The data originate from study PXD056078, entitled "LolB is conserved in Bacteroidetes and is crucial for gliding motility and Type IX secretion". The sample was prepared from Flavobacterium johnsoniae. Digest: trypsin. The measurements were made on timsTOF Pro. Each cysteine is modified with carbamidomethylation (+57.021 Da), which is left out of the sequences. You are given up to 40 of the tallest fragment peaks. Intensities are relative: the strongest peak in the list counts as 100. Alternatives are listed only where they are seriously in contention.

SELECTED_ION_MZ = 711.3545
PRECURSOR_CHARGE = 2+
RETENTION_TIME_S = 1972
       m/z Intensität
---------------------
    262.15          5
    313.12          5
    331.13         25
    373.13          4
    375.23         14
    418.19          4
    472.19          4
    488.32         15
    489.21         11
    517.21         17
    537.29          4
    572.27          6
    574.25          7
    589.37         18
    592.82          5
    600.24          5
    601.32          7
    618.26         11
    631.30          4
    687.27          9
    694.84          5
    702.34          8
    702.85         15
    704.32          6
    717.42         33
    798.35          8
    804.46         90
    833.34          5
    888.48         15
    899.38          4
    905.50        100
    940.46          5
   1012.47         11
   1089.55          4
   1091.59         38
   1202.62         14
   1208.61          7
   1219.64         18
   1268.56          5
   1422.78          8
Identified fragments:
y2 262.15
y3 375.23
y4 488.32
y5 589.37
y6 717.42
y7 804.46
y8 905.50
y9 1091.59
y10 1219.64
b3 331.13
b4 517.21
b5 618.26
b7 833.34
y8-NH3 888.48
y9-H2O++ 537.29
y10-NH3 1202.62
y10-H2O++ 601.32
b3-H2O 313.12
b5-H2O 600.24
b6-H2O 687.27
a4 489.21
p-H2O++ 702.34
p-NH3++ 702.85
TSQT internal 418.19
Sequence: SDQWTSQTILSR
Posterior probability: 99%
Theoretical neutral mass: 1420.6947 Da; Intensity explained: 84%; Organism: Flavobacterium johnsoniae; Measured neutral mass: 1420.694 Da; Cleavage: one end was not made by the enzyme